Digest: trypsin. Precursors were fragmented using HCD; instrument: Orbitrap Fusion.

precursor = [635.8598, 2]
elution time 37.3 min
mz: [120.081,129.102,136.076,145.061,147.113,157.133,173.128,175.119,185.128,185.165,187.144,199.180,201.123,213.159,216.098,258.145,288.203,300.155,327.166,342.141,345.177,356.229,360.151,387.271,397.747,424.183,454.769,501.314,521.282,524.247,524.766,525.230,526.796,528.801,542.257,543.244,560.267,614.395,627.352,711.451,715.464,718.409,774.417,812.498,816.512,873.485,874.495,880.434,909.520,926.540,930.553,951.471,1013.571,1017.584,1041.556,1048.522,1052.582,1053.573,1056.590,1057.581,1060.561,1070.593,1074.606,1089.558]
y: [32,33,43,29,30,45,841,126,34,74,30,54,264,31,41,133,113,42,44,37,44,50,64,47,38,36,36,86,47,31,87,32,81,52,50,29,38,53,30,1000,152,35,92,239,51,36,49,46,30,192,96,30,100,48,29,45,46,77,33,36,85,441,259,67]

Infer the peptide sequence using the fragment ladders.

Since the precursor at m/z 635.8598 has charge 2+, its neutral mass is 1269.705 Da.

Starting from water plus a proton (19.018), the y series reads from the C-terminus:
y1 175.119: +156.101 = R
y2 288.203: +113.084 = L/I
y3 387.271: +99.068 = V
y4 501.314: +114.043 = N
y5 614.395: +113.081 = L/I
y6 711.451: +97.056 = P
y7 812.498: +101.047 = T
y8 926.540: +114.042 = N
y9 1013.571: +87.031 = S
y10 1070.593: +57.022 = G
Whole peptide (MH+) minus the last y ion: 200.12 = tentatively L/I + S, or T + V, order unknown

b series from the N-terminal end, starting value H+ (1.007):
b2 201.123: +200.116 = tentatively L/I + S, or T + V, order unknown
b3 258.145: +57.022 = G
b4 345.177: +87.032 = S
b6 560.267: +215.090 = tentatively N + T, or Q + S, order unknown

These steps get as far as [gap 200.116]GSNTPLNVLR, leaving the gaps open. Each L may be isoleucine.

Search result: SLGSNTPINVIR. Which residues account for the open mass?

SL weighs 200.116, for the gap of 200.116.
The peptide's calculated mass is 1269.704 Da.

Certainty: 99%
Peak assignments:
| m/z | ion |
|---|---|
| 145.06 | int GS |
| 173.13 | a(2) |
| 175.12 | y(1) |
| 185.17 | int VI-CO |
| 201.12 | b(2) |
| 213.16 | int VI |
| 216.10 | int NT |
| 258.15 | b(3) |
| 288.20 | y(2) |
| 327.17 | b(4)-H2O |
| 345.18 | b(4) |
| 356.23 | y(6) 2+ |
| 360.15 | int GSNT |
| 387.27 | y(3) |
| 397.75 | y(7)-H2O 2+ |
| 454.77 | y(8)-H2O 2+ |
| 501.31 | y(4) |
| 526.80 | y(10)-H2O 2+ |
| 542.26 | b(6)-H2O |
| 543.24 | b(6)-NH3 |
| 560.27 | b(6) |
| 614.40 | y(5) |
| 711.45 | y(6) |
| 812.50 | y(7) |
| 909.52 | y(8)-NH3 |
| 926.54 | y(8) |
| 1013.57 | y(9) |
| 1052.58 | y(10)-H2O |
| 1053.57 | y(10)-NH3 |
| 1070.59 | y(10) |